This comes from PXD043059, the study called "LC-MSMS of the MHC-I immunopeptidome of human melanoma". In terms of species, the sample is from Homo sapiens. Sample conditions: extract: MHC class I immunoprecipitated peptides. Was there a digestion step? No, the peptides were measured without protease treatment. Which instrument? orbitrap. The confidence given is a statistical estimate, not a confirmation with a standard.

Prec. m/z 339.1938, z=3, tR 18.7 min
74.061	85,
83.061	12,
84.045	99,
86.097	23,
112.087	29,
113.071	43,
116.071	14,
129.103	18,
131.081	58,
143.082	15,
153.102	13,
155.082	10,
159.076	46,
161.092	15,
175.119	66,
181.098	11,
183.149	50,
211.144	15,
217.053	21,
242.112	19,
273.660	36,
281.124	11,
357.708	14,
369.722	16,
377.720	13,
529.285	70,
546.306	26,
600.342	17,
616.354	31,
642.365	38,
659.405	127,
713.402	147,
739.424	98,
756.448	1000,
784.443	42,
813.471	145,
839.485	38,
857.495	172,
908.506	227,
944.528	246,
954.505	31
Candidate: ASTPISQRR
Match probability: 0.99
Modifications: none | Calculated mass: 1014.5570 Da | Precursor error: +2.5 ppm | Explained intensity: 69% | Bond coverage: 5 of 8 | Organism: Homo sapiens
Labelled peaks:
y1 175.119
y4 546.306
y4++ 273.660
y6 756.448
y7 857.495
y8 944.528
b2 159.076
y4-NH3 529.285
y5-NH3 642.365
y6-NH3 739.424
y6-H2O++ 369.722
y7-H2O 839.485
b3-H2O 242.112
a2 131.081
PI-CO internal 183.149
PI internal 211.144
immonium T 74.061
immonium Q-NH3 84.045
immonium L/I 86.097
immonium R-NH3 112.087